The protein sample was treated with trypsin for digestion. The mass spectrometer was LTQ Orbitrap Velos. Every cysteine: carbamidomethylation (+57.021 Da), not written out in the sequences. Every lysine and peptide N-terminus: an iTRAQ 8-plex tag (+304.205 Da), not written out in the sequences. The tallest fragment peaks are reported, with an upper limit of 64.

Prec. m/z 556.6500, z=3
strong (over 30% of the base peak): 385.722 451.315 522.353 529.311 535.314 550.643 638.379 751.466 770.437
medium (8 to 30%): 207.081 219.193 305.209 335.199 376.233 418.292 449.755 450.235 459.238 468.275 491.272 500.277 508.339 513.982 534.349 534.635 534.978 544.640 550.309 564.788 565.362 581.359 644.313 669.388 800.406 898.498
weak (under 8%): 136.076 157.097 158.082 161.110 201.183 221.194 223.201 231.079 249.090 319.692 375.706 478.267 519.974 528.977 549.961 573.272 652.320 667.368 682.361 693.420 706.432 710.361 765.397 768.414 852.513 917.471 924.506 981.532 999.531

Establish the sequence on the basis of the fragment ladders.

Precursor m/z 556.6500, charge 3+, neutral mass 1666.928 Da.

y-ion series, C-terminus onward, starting at 19.018 (water plus a proton):
y1 451.315: +432.297 = K(+304.21)
y2 522.353: +71.038 = A
y3 669.388: +147.035 = M(+15.99)
y4 770.437: +101.049 = T
y5 917.471: +147.034 = M(+15.99)
Between the last y ion and the whole peptide (MH+): 750.46 = residues left unassigned

b ladder, starting at 1.007 for a proton, read from the N-terminus:
b1 468.275: +467.268 = Y with the terminal +304.21
b2 581.359: +113.084 = L/I
b3 638.379: +57.020 = G
b4 751.466: +113.087 = L/I
b5 898.498: +147.032 = M(+15.99)

Match: YLGLM[Oxidation]TM[Oxidation]AK, calculated mass 1666.925 Da. The mass differences alone cannot distinguish L from I.

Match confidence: almost certain
Fragment ions: 451.315 = y1, 522.353 = y2, 669.388 = y3, 335.199 = y3²⁺, 770.437 = y4, 385.722 = y4²⁺, 917.471 = y5, 459.238 = y5²⁺, 468.275 = b1, 581.359 = b2, 638.379 = b3, 751.466 = b4, 898.498 = b5, 450.235 = y5-H2O²⁺, 981.532 = b6-H2O, 535.314 = precursor-CH4SO³⁺, 550.643 = precursor-H2O³⁺, 231.079 = internal-M[Oxidation]T-H2O, 249.090 = internal-M[Oxidation]T, 136.076 = Imm-Y, 305.209 = whole tag